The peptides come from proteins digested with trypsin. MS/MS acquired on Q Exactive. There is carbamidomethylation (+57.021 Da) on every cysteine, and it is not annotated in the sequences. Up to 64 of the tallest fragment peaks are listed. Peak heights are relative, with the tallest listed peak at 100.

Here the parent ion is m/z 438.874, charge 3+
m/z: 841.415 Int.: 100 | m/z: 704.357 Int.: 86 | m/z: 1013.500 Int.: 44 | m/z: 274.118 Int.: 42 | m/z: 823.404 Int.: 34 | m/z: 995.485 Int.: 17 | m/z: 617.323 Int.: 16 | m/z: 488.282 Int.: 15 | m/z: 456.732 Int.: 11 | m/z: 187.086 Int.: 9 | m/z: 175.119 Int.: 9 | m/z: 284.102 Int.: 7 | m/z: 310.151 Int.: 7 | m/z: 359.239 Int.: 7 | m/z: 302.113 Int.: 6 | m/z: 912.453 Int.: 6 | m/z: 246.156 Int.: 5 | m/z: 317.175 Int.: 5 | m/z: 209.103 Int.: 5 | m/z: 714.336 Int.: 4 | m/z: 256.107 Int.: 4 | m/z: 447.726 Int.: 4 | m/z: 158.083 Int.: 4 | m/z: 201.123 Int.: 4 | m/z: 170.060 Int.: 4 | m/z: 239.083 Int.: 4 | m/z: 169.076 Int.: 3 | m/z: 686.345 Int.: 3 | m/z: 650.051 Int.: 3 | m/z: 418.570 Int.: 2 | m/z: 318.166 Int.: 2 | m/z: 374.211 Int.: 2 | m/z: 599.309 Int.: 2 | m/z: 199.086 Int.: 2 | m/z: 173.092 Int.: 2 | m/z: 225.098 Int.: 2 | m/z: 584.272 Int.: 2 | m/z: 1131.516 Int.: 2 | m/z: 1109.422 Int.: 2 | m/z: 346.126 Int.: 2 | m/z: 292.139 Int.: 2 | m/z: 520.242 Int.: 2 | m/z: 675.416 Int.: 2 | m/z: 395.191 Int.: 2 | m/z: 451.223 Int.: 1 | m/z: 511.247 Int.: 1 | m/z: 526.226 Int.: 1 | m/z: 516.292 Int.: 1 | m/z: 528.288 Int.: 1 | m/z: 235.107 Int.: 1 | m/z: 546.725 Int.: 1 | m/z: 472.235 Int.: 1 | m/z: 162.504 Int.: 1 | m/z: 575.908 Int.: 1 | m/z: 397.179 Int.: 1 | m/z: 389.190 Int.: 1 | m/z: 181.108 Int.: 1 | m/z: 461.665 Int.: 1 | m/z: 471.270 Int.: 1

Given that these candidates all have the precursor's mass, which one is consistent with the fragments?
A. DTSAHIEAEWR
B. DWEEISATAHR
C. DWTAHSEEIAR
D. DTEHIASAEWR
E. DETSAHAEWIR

Selected: C, DWTAHSEEIAR. Matched fragment ions of the b and y series: 1 for A, 3 for B, 11 for C, 2 for D and 2 for E.

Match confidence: 98%
Interpreted peaks: 175.119 -> y1; 246.156 -> y2; 359.239 -> y3; 488.282 -> y4; 617.323 -> y5; 704.357 -> y6; 841.415 -> y7; 912.453 -> y8; 456.732 -> y8^2; 1013.500 -> y9; 302.113 -> b2; 599.309 -> y5-H2O; 686.345 -> y6-H2O; 823.404 -> y7-H2O; 447.726 -> y8-H2O^2; 995.485 -> y9-H2O; 284.102 -> b2-H2O; 526.226 -> b9-H2O^2; 274.118 -> a2; 173.092 -> internal-TA; 181.108 -> internal-AH-CO; 209.103 -> internal-AH; 225.098 -> internal-HS; 292.139 -> internal-TAH-H2O; 310.151 -> internal-TAH; 346.126 -> internal-SEE